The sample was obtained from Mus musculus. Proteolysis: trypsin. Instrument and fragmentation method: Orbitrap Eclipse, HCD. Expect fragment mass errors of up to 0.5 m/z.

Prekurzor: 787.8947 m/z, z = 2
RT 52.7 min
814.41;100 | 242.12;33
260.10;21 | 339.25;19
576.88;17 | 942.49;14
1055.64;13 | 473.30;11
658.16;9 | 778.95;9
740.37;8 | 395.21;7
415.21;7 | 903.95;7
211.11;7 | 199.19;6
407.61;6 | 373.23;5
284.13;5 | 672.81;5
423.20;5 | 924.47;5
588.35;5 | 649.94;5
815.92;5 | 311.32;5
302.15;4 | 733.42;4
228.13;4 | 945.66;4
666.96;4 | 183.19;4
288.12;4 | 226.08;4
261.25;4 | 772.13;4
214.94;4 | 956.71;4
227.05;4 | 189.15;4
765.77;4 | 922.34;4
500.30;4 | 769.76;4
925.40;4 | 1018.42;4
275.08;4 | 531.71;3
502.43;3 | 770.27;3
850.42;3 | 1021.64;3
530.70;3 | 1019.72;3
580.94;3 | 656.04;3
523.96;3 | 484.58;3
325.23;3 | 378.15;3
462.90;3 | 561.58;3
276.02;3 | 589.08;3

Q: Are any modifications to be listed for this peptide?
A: No reportable modification.

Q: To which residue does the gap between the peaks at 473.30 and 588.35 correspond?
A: Observed 115.05, residue mass 115.03, matched to aspartate (D).

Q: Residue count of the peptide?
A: It contains 14 residues.

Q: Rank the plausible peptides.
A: TSAYPLQPEDANLR [0.99]

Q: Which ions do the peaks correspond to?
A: b2 189.15, b3-H2O 242.12, b3 260.10, y2 288.12, a4 395.21, b4 423.20, y4 473.30, y10++ 576.88, y5 588.35, y11++ 658.16, a7 733.42, prec-H2O++ 778.95, y7 814.41, y8-H2O 924.47, y8 942.49, y9 1055.64

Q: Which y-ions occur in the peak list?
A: y2, y4, y5, y7, y8, y9, y10 and y11.

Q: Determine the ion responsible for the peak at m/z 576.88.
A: m/z 576.88 is labelled y10++, which refers to the last 10 residues (PLQPEDANLR), charge 2+.